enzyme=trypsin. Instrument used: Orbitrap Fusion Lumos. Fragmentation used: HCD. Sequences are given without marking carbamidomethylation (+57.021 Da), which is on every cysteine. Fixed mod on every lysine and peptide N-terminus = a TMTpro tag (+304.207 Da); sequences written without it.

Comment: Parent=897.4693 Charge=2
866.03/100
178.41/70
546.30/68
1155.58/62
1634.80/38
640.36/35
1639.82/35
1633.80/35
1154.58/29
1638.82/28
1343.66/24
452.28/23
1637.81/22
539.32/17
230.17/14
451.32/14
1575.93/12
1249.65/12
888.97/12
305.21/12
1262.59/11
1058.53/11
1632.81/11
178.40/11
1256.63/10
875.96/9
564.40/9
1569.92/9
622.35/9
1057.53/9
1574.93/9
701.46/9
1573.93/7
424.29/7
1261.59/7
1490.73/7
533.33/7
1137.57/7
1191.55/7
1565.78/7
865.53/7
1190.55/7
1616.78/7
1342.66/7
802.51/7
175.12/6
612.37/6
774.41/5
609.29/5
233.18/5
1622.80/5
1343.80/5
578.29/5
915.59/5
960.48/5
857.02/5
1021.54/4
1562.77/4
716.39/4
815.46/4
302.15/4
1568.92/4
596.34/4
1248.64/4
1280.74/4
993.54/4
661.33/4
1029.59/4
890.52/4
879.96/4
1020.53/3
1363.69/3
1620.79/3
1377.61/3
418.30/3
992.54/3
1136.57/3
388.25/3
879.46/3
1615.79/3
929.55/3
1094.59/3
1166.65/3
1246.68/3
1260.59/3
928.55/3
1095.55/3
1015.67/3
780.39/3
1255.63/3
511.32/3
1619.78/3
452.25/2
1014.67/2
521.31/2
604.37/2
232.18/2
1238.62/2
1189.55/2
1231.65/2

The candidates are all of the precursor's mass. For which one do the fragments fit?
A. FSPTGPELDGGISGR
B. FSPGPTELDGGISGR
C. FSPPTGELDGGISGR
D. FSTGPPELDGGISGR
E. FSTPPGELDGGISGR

Candidate E. Matching b and y ions: 11 for A, 10 for B, 11 for C, 12 for D and 14 for E.

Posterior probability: 99%
Identified fragments:
y6+ 546.30
b3+ 640.36
y12+ 1154.58
b1+ 452.28
b2+ 539.32
tag ion 305.21
y11+ M+1 1058.53
b3-H2O+ 622.35
y11+ 1057.53
a1+ 424.29
y14+ 1342.66
y1+ 175.12
a3+ 612.37
y8+ 774.41
internal-PPGELD 609.29
y10+ 960.48
y3-NH3+ 302.15
b9+ 1248.64
a7+ M+1 993.54
y7+ 661.33
b7+ 1020.53
a7+ 992.54
y12-H2O+ 1136.57
y13+ 1255.63
a2+ 511.32
b2-H2O+ 521.31